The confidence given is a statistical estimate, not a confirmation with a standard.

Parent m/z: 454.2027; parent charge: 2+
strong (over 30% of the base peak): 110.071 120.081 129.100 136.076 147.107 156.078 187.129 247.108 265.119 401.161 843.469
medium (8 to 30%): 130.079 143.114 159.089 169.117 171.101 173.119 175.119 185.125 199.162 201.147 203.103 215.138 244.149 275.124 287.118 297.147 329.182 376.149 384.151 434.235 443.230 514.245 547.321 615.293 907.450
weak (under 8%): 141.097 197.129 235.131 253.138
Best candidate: EYTINMH 99%
Mods: none
Elemental formula: C39H58N10O13S
Precursor error: +0.3 ppm
Share of listed intensity explained: 41%
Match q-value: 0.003
Precursor neutral mass: 906.391 Da
Stretches of unproven order: E1-Y2
Ion assignments:
y1+ 156.078
y2+ 287.118
y3+ 401.161
y4+ 514.245
y5+ 615.293
b3-H2O+ 376.149
a2+ 265.119
int(TIN) 329.182
imm H 110.071
imm Y 136.076

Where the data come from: For digestion, trypsin was used.